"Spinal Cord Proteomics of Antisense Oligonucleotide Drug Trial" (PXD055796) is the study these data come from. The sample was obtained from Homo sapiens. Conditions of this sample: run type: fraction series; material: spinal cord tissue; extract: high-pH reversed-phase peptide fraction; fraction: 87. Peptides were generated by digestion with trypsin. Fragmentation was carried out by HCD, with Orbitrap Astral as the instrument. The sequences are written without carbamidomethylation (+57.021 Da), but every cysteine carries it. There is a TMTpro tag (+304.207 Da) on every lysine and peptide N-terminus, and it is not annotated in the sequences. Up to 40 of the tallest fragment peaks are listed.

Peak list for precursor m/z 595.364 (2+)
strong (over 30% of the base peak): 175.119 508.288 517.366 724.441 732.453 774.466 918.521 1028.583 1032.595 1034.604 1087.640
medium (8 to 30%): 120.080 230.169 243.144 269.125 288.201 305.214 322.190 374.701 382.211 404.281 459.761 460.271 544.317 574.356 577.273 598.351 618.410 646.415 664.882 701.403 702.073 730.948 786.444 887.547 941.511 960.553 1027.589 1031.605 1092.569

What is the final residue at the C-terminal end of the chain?
Arginine, R.

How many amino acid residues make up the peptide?
The peptide has 7 residues.

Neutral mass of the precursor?
1188.713 Da, from (m/z − 1.00728) × 2.

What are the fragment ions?
y1 +R 175.119, y4 +QLQ 544.317, y6 +LE 786.444, b1 +V 404.281, b2 +L 517.366, b4 +EQ 774.466, b5 +L 887.547, a3 618.410, intact tag 305.214

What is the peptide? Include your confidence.
VLEQLQR
Estimated confidence: 98%

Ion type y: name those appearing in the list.
y1, y4 and y6.

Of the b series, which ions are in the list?
b1, b2, b4 and b5.

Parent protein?
Ubiquitin-like protein 4A (UBL4A, P11441), residues 115 to 121.

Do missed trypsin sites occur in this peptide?
Missed cleavages: none.